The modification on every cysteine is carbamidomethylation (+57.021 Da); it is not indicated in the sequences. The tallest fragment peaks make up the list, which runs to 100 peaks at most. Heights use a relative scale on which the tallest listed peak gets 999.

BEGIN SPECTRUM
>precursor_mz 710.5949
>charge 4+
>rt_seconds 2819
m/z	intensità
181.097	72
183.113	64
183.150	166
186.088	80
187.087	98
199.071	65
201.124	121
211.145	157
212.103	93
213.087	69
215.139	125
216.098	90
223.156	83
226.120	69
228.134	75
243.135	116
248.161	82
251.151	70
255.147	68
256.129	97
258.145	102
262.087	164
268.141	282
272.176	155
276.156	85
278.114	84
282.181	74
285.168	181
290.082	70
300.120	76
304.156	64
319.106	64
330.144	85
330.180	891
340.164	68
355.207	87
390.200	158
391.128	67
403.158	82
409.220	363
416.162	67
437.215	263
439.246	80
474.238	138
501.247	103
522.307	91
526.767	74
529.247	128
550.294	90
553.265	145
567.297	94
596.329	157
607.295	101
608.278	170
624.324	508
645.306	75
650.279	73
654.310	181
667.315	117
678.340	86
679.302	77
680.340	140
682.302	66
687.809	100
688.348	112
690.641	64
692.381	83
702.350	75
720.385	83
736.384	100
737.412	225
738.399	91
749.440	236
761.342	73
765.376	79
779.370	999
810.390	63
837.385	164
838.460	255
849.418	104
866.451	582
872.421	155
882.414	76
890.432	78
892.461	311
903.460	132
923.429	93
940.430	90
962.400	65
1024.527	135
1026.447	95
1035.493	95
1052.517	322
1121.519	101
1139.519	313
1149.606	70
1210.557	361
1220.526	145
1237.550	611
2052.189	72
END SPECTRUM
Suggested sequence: [Gln->pyro-Glu]-QRPGQGLEWIGM[Oxidation]IHPNSGNTNYNEK (confidence 90%)
Chemical formula: C122H183N37O40S
Precursor error: +12.7 ppm
Bond coverage: 12 of 24
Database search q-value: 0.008
Observed mass: 2838.350 Da
Order not fixed by the main ion series: Q1-R2, P3-G6, I10-I13, P15-N16, S17-T20, E24-K25
Peak labels:
y11	1237.55
b2	268.14
y15-H2O²⁺	837.39
y3	390.20
y11-NH3	1220.53
y4	553.27
y5	667.32
b8	849.42
y2-H2O	258.15
b6	607.30
y12²⁺	687.81
y3-NH3²⁺	187.09
y9	1026.45
b9	1035.49
y2	276.16
b7	720.39
y12-NH3²⁺	679.30
y5-NH3	650.28
b6²⁺	304.16

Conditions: The protein sample was treated with trypsin for digestion. The peptide ions were fragmented by HCD; the mass spectrometer was Q Exactive.